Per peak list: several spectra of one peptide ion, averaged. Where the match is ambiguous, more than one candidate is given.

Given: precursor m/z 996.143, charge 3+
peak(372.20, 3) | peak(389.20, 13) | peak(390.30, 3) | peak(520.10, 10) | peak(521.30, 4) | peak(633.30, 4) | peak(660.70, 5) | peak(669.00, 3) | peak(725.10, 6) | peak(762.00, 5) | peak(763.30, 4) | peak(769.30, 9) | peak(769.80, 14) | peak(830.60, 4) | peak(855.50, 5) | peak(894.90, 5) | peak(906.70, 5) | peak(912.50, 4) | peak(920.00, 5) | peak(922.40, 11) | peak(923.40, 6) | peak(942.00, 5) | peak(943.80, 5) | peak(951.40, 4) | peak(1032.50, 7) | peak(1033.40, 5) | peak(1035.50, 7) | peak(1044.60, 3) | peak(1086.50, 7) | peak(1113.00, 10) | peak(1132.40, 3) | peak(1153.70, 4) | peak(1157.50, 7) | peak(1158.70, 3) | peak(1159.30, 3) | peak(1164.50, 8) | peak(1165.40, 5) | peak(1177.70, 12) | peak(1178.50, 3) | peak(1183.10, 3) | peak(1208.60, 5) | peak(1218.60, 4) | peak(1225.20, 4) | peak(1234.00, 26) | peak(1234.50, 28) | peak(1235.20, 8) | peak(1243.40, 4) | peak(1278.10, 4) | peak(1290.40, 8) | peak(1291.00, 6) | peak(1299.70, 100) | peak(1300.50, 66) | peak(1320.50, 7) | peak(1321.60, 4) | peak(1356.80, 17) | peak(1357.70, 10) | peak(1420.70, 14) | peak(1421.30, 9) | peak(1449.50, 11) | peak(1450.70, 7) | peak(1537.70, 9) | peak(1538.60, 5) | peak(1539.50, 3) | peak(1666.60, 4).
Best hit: LSHTC(cam)FQVLAYEPYLELC(cam)EIMNQK (confidence 0.99)
Order not fixed by the main ion series: L1-L9, P13-Y14
Fragment annotation:
peak(372.20, 3) y3-NH3 | peak(389.20, 13) y3 | peak(390.30, 3) y3 isotope | peak(520.10, 10) y4 | peak(521.30, 4) none | peak(633.30, 4) y5 | peak(660.70, 5) none | peak(669.00, 3) none | peak(725.10, 6) none | peak(762.00, 5) none | peak(763.30, 4) none | peak(769.30, 9) none | peak(769.80, 14) y12++ | peak(830.60, 4) none | peak(855.50, 5) b14++ | peak(894.90, 5) none | peak(906.70, 5) none | peak(912.50, 4) none | peak(920.00, 5) none | peak(922.40, 11) y7 | peak(923.40, 6) y7 isotope | peak(942.00, 5) y15-H2O++ | peak(943.80, 5) none | peak(951.40, 4) none | peak(1032.50, 7) none | peak(1033.40, 5) none | peak(1035.50, 7) y8 | peak(1044.60, 3) none | peak(1086.50, 7) b9 | peak(1113.00, 10) b18++ | peak(1132.40, 3) none | peak(1153.70, 4) none | peak(1157.50, 7) b10 | peak(1158.70, 3) b10 isotope | peak(1159.30, 3) none | peak(1164.50, 8) y9 | peak(1165.40, 5) y9 isotope | peak(1177.70, 12) b19++ | peak(1178.50, 3) none | peak(1183.10, 3) none | peak(1208.60, 5) none | peak(1218.60, 4) none | peak(1225.20, 4) none | peak(1234.00, 26) none | peak(1234.50, 28) b20++ | peak(1235.20, 8) none | peak(1243.40, 4) none | peak(1278.10, 4) none | peak(1290.40, 8) none | peak(1291.00, 6) none | peak(1299.70, 100) b21++ | peak(1300.50, 66) none | peak(1320.50, 7) b11 | peak(1321.60, 4) b11 isotope | peak(1356.80, 17) b22++ | peak(1357.70, 10) none | peak(1420.70, 14) b23++ | peak(1421.30, 9) none | peak(1449.50, 11) b12 | peak(1450.70, 7) b12 isotope | peak(1537.70, 9) y12 | peak(1538.60, 5) y12 isotope | peak(1539.50, 3) none | peak(1666.60, 4) y13.

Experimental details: In terms of species, the sample is from Escherichia coli. Fragmentation | CID. MS2 resolution: low (0.5 m/z tolerance).